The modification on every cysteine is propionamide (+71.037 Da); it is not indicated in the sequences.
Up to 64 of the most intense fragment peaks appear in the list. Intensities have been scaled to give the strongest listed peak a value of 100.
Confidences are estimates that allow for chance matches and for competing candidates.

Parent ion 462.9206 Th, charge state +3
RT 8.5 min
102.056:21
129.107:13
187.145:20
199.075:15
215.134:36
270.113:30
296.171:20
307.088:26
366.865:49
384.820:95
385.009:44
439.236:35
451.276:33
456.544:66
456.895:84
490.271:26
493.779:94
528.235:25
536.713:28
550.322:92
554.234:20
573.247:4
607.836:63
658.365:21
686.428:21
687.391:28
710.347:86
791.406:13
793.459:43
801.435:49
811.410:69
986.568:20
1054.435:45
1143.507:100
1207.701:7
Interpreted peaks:
687.391	y_5
801.435	y_6 +N
493.779	y_8 2+ +GK
550.322	y_9 2+ +I
607.836	y_10 2+ +D
658.365	y_11 2+ +T
270.113	b_3-H2O
Candidates, best first:
#1 ATDIGKNHVYLR	99%
Modifications: none
Matched intensity: 26%
Bond coverage: 6 of 11
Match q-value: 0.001
Residues the ladder does not order: G5-K6, H8-R12

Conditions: The sample was taken from Dicentrarchus labrax. Sample conditions: run type: pooled QC. The digestion used trypsin. The mass spectrometer used for acquisition was TripleTOF 5600.